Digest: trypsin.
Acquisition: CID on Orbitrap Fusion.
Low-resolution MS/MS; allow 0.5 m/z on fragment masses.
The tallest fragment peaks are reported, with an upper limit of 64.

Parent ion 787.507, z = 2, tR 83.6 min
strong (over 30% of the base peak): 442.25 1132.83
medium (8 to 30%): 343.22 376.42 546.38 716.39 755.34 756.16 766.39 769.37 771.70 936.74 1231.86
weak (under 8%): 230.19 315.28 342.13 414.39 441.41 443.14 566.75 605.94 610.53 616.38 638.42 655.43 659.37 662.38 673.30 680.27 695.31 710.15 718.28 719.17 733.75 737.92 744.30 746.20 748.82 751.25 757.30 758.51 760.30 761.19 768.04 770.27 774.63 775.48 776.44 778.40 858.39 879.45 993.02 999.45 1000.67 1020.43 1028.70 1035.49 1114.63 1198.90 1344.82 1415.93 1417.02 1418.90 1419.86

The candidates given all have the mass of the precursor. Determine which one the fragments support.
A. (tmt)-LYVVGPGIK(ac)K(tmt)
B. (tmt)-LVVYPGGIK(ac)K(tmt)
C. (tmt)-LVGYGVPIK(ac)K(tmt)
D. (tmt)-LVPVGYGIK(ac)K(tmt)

Answer: D
The b and y ion matches total 11 for A, 13 for B, 14 for C and 18 for D.

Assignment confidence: very high
Fragment ions: 376.42 -> y1+ +K(tmt) | 546.38 -> y2+ +K(ac) | 659.37 -> y3+ +I | 716.39 -> y4+ +G | 879.45 -> y5+ +Y | 936.74 -> y6+ +G | 1035.49 -> y7+ +V | 1132.83 -> y8+ +P | 1231.86 -> y9+ +V | 616.38 -> y9++ | 343.22 -> b1+ +(tmt)-L | 442.25 -> b2+ +V | 638.42 -> b4+ +PV | 695.31 -> b5+ +G | 858.39 -> b6+ +Y | 1028.70 -> b8+ +GI | 1198.90 -> b9+ +K(ac) | 1114.63 -> y8-H2O+ | 315.28 -> a1+ | 414.39 -> a2+ | 610.53 -> a4+ | 443.14 -> b2+ iso1